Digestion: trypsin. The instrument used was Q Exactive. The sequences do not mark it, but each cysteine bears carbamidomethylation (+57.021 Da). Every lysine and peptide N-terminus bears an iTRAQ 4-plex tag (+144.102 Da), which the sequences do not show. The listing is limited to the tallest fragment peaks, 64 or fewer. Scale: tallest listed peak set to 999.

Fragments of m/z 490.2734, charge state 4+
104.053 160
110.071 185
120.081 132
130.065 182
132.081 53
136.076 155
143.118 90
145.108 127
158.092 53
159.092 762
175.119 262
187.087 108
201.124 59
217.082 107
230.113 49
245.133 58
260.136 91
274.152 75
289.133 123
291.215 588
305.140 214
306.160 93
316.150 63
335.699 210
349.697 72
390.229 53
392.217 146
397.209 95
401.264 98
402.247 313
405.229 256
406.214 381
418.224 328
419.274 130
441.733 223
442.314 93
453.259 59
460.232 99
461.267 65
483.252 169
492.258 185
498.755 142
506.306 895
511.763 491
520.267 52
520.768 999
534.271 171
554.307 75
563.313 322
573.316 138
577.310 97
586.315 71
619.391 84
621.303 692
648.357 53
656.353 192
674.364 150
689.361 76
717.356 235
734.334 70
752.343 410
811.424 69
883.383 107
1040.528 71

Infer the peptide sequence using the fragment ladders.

Charge 4+ and m/z 490.2734 put the neutral mass of the precursor at 1957.064 Da.

y series, read from the C-terminus, starting from water plus a proton (19.018):
y1 291.215: +272.197 = K(+144.10)
y2 419.274: +128.059 = Q
y3 506.306: +87.032 = S
y4 619.391: +113.085 = L/I
Beyond the last y ion, up to the whole peptide (MH+): 1338.68 = a gap of unknown composition

With a proton (1.007) as the starting point, the b ladder from the N-terminus reads:
b1 274.152: +273.145 = E with the terminal +144.10
b2 460.232: +186.080 = W
b3 573.316: +113.084 = L/I
b4 674.364: +101.048 = T
b5 811.424: +137.060 = H
b 1040.528: +229.104 = a gap that could be Q + T

Joining the ladders at b 1040.528 and y 619.391: 299.16 = a gap that could be L/I + W

Putting the steps together: EWLTH[gap 229.104][gap 299.16]LSQK. This is not a full sequence. Read L as L or I.

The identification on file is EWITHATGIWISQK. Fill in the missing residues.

229.104 Da is ATG, whose residues add up to 229.106.
299.16 Da is IW, whose residues add up to 299.163.
The peptide's calculated mass is 1957.067 Da.

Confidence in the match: high
Peak identities: 110.071 is Imm-H, 145.108 is tag ion, 159.092 is Imm-W, 201.124 is int IS, 230.113 is int ATG, 274.152 is b1, 291.215 is y1, 397.209 is b5-H2O^2+, 401.264 is y2-H2O, 402.247 is y2-NH3, 406.214 is b5^2+, 419.274 is y2, 441.733 is b6^2+, 460.232 is b2, 483.252 is b7-H2O^2+, 492.258 is b7^2+, 506.306 is y3, 511.763 is b8-H2O^2+, 520.768 is b8^2+, 573.316 is b3, 577.310 is b9^2+, 619.391 is y4, 656.353 is b4-H2O, 674.364 is b4, 811.424 is b5, 1040.528 is b8